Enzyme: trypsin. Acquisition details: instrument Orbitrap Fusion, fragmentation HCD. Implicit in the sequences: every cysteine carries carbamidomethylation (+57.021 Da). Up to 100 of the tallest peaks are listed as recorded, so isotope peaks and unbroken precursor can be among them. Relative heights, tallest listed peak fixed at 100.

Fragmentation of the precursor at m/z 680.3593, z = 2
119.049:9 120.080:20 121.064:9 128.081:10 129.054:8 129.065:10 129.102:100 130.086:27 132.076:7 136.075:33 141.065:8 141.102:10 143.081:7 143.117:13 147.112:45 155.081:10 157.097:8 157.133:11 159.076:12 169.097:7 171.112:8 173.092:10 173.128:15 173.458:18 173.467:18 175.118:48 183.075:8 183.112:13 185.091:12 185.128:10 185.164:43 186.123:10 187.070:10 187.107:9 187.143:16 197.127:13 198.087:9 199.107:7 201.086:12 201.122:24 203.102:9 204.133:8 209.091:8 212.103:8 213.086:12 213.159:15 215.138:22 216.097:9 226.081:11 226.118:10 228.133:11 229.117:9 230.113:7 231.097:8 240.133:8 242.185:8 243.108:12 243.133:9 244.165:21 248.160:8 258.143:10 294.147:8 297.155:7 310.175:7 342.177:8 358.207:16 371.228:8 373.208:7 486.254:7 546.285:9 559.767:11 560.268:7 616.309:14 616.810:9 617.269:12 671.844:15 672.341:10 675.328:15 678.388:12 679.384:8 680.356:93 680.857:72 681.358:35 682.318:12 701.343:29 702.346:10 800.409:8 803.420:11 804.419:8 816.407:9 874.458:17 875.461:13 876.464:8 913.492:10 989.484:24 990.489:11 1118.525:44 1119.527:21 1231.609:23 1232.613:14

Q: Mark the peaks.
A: y1 (175.118) | y4 (546.285) | y5 (675.328) | y6 (803.420) | y7 (874.458) | y8 (989.484) | y9 (1118.525) | y9 2+ (559.767) | y10 (1231.609) | y10 2+ (616.309) | b2 (242.185) | b3 (371.228) | b4 (486.254) | precursor-NH3 2+ (671.844) | precursor 2+ (680.356) | y9 2+ isotope (560.268) | y10 2+ isotope (616.810) | precursor-NH3 2+ isotope (672.341) | precursor 2+ isotope (680.857) | precursor 2+ 2nd isotope (681.358) | y6 isotope (804.419) | y7 isotope (875.461) | y7 2nd isotope (876.464) | y8 isotope (990.489) | y9 isotope (1119.527) | y10 isotope (1232.613)

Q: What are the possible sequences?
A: KLEDAKEELER
Conf.: very strong